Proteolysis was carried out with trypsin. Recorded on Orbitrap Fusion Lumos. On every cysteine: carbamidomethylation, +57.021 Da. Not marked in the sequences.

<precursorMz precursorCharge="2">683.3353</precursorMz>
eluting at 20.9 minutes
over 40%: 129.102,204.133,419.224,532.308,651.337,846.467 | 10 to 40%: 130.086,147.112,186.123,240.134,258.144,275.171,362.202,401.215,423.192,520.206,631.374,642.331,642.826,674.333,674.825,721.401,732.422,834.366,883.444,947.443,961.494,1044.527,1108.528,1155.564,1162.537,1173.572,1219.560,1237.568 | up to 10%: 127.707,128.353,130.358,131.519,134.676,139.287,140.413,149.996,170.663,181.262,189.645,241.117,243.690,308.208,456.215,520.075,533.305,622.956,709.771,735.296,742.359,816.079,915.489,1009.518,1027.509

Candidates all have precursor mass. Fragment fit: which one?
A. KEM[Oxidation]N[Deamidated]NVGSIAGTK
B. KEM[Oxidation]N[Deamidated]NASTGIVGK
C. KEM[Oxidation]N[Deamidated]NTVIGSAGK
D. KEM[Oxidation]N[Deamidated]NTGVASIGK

KEM[Oxidation]N[Deamidated]NTVIGSAGK, listed as C. Ion matches (b and y): 9 for A, 11 for B, 19 for C and 13 for D.

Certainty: very high, 98%
Explained peaks: 147.112 = y1 | 204.133 = y2 | 275.171 = y3 | 362.202 = y4 | 419.224 = y5 | 532.308 = y6 | 631.374 = y7 | 732.422 = y8 | 846.467 = y9 | 961.494 = y10 | 1108.528 = y11 | 1237.568 = y12 | 258.144 = b2 | 520.206 = b4 | 735.296 = b6 | 834.366 = b7 | 947.443 = b8 | 1162.537 = b11 | 1219.560 = b12 | 129.102 = y1-H2O | 130.086 = y1-NH3 | 186.123 = y2-H2O | 401.215 = y5-H2O | 1044.527 = y11-CH4SO | 1173.572 = y12-CH4SO | 240.134 = b2-H2O | 241.117 = b2-NH3 | 883.444 = b8-CH4SO | 1027.509 = b10-CH4SO | 1155.564 = b12-CH4SO | 651.337 = precursor-CH4SO++ | 674.333 = precursor-H2O++ | 674.825 = precursor-NH3++